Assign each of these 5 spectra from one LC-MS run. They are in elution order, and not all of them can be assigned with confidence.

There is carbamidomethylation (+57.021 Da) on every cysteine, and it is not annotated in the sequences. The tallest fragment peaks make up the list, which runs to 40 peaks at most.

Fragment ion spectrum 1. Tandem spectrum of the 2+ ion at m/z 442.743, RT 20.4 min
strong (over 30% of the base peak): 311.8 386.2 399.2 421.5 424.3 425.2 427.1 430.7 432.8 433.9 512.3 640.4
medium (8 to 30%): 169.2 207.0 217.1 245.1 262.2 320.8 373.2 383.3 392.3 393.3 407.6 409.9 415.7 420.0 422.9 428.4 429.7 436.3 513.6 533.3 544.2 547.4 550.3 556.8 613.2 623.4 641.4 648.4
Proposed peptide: IMQIHSR (90%)
Assignments: 433.9: parent-H2O++ | 640.4: y5 | 399.2: y3 | 386.2: y6++ | 512.3: y4 | 217.1: a2 | 373.2: b3 | 262.2: y2 | 623.4: b5 | 320.8: y5++ | 641.4: y5 13C | 245.1: b2

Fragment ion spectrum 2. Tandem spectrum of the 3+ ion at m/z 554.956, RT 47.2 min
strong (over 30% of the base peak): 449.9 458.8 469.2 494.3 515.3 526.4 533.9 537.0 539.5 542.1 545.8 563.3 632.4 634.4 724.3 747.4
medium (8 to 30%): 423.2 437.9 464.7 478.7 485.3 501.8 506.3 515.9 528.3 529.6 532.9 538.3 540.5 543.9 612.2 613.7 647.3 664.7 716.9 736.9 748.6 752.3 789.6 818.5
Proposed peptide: QSEKDRATLLSQMR (85%)
Assignments: 724.3: y12++ | 634.4: y5 | 747.4: y6 | 515.3: b9++ | 458.8: b8++ | 538.3: y9++ | 748.6: y6 13C

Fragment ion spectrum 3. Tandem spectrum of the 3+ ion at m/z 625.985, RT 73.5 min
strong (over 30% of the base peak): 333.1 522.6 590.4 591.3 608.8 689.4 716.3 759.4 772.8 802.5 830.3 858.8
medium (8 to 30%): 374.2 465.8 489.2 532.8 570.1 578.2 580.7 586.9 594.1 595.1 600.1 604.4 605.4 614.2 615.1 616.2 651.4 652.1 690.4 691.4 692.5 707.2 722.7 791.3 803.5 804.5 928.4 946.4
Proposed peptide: (+42.01)-DIVMSQSPSSLAVSVGEK (90%)
Assignments: 772.8: b15++ | 716.3: b6 | 689.4: y7 | 802.5: y8 | 333.1: y3 | 580.7: y12++ | 690.4: y7 13C | 489.2: y10++ | 594.1: b11++

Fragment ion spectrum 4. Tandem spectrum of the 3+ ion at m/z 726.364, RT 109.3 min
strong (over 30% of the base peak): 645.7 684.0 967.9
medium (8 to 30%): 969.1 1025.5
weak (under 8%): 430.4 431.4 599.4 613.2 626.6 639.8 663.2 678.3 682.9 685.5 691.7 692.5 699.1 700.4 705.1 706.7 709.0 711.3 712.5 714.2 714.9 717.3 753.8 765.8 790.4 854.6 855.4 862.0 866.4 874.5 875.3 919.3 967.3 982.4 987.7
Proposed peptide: GADPEETILNAFKVFDPEGK (90%)
Assignments: 645.7: y17+++ | 684.0: y18+++ | 967.9: y17++ | 1025.5: y18++ | 854.6: y15++ | 919.3: y16++ | 874.5: b16++ | 430.4: y4 | 692.5: y6 | 700.4: b7 | 626.6: y11++ | 599.4: b6

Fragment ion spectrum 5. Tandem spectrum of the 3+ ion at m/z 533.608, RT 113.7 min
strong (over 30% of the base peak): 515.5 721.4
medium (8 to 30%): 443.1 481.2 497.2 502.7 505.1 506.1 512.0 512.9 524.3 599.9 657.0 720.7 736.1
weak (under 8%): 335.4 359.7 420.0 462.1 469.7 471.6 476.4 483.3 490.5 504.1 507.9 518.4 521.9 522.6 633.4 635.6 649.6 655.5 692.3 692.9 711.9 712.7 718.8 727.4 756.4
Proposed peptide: not identified

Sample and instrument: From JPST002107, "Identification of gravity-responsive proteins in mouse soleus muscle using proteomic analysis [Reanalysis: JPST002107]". Organism: Mus musculus. Enzymatic digestion was performed using trypsin. Run on LTQ Orbitrap Elite, fragmented with CID. Fragment m/z values are accurate only to about 0.5.